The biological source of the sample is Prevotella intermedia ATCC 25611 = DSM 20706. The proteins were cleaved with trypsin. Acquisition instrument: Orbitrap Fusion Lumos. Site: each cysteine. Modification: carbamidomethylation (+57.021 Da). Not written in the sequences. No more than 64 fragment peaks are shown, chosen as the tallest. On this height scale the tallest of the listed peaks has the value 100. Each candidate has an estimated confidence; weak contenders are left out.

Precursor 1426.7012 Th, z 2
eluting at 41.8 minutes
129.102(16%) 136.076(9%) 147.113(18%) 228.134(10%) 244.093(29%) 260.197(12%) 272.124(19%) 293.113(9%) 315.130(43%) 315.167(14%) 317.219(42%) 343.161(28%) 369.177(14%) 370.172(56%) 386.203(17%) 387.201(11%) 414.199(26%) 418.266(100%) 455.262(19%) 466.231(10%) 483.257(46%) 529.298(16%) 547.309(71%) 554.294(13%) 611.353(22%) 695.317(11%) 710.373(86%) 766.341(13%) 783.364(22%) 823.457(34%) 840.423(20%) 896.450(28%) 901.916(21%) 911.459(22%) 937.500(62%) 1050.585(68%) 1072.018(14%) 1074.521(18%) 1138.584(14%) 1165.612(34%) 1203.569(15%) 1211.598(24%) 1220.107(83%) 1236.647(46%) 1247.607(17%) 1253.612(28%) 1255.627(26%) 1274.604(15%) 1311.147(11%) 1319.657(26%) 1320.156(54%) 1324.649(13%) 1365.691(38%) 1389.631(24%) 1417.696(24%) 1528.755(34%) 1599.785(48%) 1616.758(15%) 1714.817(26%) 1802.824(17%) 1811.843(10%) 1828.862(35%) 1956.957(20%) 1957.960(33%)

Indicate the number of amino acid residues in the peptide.
The peptide is 27 residues long.

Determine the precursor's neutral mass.
Take the m/z, subtract 1.00728, multiply what remains by 2, and you get 2851.388 Da.

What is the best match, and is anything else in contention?
VDGAAPTGNIKNDAYEADINLYETGLK (prob. 0.99)

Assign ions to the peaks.
129.102  y1-H2O
136.076  Y immonium
147.113  y1
228.134  internal NI
244.093  internal DGA
260.197  y2
272.124  b3
293.113  internal YE
315.130  internal DGAA
315.167  a4
317.219  y3
343.161  b4
370.172  internal PTGN
386.203  a5
414.199  b5
418.266  y4
483.257  internal PTGNI
529.298  y5-H2O
547.309  y5
611.353  internal PTGNIK
710.373  y6
766.341  b9-NH3
783.364  b9
823.457  y7
896.450  b10
901.916  b18²⁺
937.500  y8
1050.585  y9
1072.018  b21²⁺
1138.584  b12
1165.612  y10
1211.598  y22-NH3²⁺
1220.107  y22²⁺
1236.647  y11
1253.612  b13
1255.627  y23²⁺
1311.147  y25-NH3²⁺
1319.657  y25²⁺
1320.156  y25²⁺ 13C
1324.649  b14
1365.691  y12
1417.696  parent-H2O²⁺
1528.755  y13
1599.785  y14
1616.758  b16
1714.817  y15
1802.824  b18
1811.843  y16-NH3
1828.862  y16
1956.957  y17
1957.960  y17 13C

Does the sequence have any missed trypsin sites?
missed=1; after K11.

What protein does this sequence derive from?
CARDB domain-containing protein (CLI71_04450, A0A2A6EHC5), residues 304 to 330; it is shared, with other genes numbering 1.